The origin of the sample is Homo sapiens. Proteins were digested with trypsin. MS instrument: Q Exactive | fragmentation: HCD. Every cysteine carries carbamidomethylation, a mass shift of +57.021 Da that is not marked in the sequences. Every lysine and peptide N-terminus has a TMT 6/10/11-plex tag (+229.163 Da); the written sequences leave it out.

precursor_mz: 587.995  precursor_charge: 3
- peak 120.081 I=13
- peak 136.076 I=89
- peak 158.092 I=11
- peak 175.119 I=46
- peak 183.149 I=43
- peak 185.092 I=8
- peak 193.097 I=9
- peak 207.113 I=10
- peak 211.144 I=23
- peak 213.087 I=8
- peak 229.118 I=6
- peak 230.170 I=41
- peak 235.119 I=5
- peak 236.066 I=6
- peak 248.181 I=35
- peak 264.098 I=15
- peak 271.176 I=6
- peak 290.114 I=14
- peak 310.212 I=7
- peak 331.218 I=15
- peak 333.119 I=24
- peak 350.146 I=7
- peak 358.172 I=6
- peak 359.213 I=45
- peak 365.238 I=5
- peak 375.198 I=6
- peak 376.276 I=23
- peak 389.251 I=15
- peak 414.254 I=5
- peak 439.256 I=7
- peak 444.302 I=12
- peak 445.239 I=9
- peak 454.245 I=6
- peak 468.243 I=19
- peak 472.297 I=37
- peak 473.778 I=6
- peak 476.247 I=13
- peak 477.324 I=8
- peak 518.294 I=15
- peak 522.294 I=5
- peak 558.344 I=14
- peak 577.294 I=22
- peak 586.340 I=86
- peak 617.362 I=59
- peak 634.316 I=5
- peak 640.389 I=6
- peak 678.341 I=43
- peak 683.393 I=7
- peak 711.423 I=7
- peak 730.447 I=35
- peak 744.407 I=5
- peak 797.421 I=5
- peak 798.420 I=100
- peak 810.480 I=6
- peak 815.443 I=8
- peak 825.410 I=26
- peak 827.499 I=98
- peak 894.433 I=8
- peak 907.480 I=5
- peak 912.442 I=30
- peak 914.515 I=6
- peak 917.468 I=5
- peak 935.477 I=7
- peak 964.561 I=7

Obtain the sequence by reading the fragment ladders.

The precursor's neutral mass is 1760.963 Da, given m/z 587.995 and charge 3+.

The y-ion series, read from the C-terminus, with a start of 19.018 (water plus a proton):
y1 175.119: +156.101 = R
y3 389.251: +214.132 = possibly L/I + T
y4 518.294: +129.043 = E
y5 617.362: +99.068 = V
y6 730.447: +113.085 = L/I
y7 827.499: +97.052 = P
y8 964.561: +137.062 = H
Mass difference, last y ion to MH+: 797.41 = a gap, not read here

b series, read from the N-terminus, beginning at a proton (1.007):
b1 359.213: +358.206 = E with the terminal +229.16
b2 472.297: +113.084 = L/I
b3 586.340: +114.043 = N
b4 683.393: +97.053 = P
b5 798.420: +115.027 = D
b6 935.477: +137.057 = H

Putting the steps together: ELNPDHPLVE[214.132 Da]R. This is not a full sequence. I and L are not distinguished.

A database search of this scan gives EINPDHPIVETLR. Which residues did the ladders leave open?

- TL: calculated 214.132, observed 214.132
The whole peptide comes to 1760.962 Da, against 1760.963 measured.

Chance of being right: 99%
Peak annotations: 158.092 -> y1-NH3+ | 175.119 -> y1+ | 183.149 -> internal PI-CO | 185.092 -> internal PD-CO | 211.144 -> internal PI | 213.087 -> internal PD | 229.118 -> internal VE | 230.170 -> cleaved tag | 235.119 -> internal HP | 271.176 -> y2-NH3+ | 310.212 -> internal PIV | 331.218 -> a1+ | 350.146 -> internal PDH | 359.213 -> b1+ | 389.251 -> y3+ | 414.254 -> y7++ | 439.256 -> internal PIVE | 444.302 -> a2+ | 468.243 -> b6++ | 472.297 -> b2+ | 473.778 -> y8-H2O++ | 518.294 -> y4+ | 558.344 -> a3+ | 586.340 -> b3+ | 617.362 -> y5+ | 683.393 -> b4+ | 730.447 -> y6+ | 798.420 -> b5+ | 810.480 -> y7-NH3+ | 827.499 -> y7+ | 907.480 -> a6+ | 917.468 -> b6-H2O+ | 935.477 -> b6+ | 964.561 -> y8+